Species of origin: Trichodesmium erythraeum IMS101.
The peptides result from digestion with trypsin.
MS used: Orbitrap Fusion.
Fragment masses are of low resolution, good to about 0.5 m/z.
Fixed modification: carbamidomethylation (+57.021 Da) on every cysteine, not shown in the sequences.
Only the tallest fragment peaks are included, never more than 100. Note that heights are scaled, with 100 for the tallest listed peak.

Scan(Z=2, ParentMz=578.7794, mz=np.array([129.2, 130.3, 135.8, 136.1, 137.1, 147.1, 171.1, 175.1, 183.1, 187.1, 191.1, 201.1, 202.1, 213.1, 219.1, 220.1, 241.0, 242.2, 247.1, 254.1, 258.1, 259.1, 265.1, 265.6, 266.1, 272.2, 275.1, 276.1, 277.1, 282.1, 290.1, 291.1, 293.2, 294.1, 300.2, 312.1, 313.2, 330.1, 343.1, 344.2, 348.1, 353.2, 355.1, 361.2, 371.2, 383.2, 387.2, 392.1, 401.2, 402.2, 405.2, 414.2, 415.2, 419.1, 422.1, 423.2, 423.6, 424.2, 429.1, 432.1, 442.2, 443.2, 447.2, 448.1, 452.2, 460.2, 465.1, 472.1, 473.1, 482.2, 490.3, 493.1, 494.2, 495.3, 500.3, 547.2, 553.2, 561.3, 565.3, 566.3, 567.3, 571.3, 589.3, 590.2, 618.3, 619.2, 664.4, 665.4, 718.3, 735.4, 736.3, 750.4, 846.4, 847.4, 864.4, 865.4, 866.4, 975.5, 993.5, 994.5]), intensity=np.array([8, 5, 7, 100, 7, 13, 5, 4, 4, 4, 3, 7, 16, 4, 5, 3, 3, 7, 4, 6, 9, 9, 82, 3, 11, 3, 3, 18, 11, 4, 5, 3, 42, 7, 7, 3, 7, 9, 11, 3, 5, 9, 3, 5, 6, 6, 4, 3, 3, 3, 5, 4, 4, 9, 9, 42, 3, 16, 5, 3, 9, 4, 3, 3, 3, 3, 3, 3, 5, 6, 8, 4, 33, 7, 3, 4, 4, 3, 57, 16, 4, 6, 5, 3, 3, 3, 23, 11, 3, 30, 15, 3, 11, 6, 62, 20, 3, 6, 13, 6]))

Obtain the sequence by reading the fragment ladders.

The neutral mass is 1155.544 Da for the 2+ precursor at m/z 578.7794.

y series from the C-terminal end, starting value H2O + H+ (19.018):
y1 147.1: +128.1 = K/Q
y2 276.1: +129.0 = E
y3 423.2: +147.1 = F
y4 494.2: +71.0 = A
y5 565.3: +71.1 = A
y6 664.4: +99.1 = V
y7 735.4: +71.0 = A
y8 864.4: +129.0 = E
y9 993.5: +129.1 = E
Remaining mass between the last y ion and MH+: 163.1 = Y

b series read N-terminus first; origin at a proton (1.007):
b2 293.2: +292.2 = a gap that could be E + Y
b3 422.1: +128.9 = E
b4 493.1: +71.0 = A

The matched peptide reads YEEAVAAFEK and has a calculated mass of 1155.545 Da. The mass differences alone cannot distinguish K from Q.

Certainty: 99%
Peak annotations:
m/z 147.1: y1
m/z 276.1: y2
m/z 423.2: y3
m/z 494.2: y4
m/z 565.3: y5
m/z 664.4: y6
m/z 735.4: y7
m/z 864.4: y8
m/z 993.5: y9
m/z 293.2: b2
m/z 422.1: b3
m/z 493.1: b4
m/z 258.1: y2-18
m/z 547.2: y5-18
m/z 718.3: y7-17
m/z 846.4: y8-18
m/z 975.5: y9-18
m/z 275.1: b2-18
m/z 265.1: a2
m/z 465.1: a4
m/z 495.3: y4 iso1
m/z 566.3: y5 iso1
m/z 665.4: y6 iso1
m/z 736.3: y7 iso1
m/z 865.4: y8 iso1
m/z 994.5: y9 iso1